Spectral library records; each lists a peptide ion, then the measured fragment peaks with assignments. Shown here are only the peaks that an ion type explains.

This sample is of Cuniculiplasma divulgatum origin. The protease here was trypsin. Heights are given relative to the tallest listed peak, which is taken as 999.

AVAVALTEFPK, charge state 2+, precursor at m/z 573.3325
147.110 27 y1
171.110 317 b2
231.096 27 internal TE
242.148 390 b3
244.163 283 y2
286.173 17 internal ALT
313.219 62 a4
341.216 143 b4
378.162 15 internal TEF
384.259 15 a5
391.232 134 y3
412.252 95 b5
415.218 27 internal ALTE
452.762 20 y8++
520.275 64 y4
525.337 45 b6
621.323 199 y5
734.409 321 y6
805.447 999 y7
902.504 28 b9
904.517 334 y8
Posterior probability: 99%

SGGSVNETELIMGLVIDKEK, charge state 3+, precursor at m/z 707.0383
271.100 16 b4-H2O
289.111 21 b4
370.171 16 b5-H2O
388.178 11 b5
404.248 12 y3
519.276 15 y4
632.363 32 y5
701.034 16 p-H2O+++
731.433 23 y6
744.922 24 y13++
844.515 11 y7
861.361 12 b9
901.539 82 y8
974.453 18 b10
988.034 23 y18++
1032.586 60 y9
1145.668 27 y10
1731.924 169 y15
1918.022 25 y17
2119.100 999 p
Posterior probability: 99%

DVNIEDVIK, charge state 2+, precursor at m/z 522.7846
187.105 594 a2
215.100 98 b2
245.074 32 internal ED
260.194 46 y2
329.143 84 b3
340.149 11 internal IED-H2O
344.145 25 internal EDV
358.159 43 internal IED
359.262 22 y3
442.229 36 b4
457.230 12 internal IEDV
472.204 69 internal NIED
474.291 49 y4
513.779 21 p-H2O++
514.274 45 p-NH3++
543.278 14 a5
571.273 36 b5
585.324 15 y5-H2O
603.336 164 y5
716.420 174 y6
813.444 103 y7-NH3
830.466 999 y7
1044.555 417 p
Posterior probability: 99%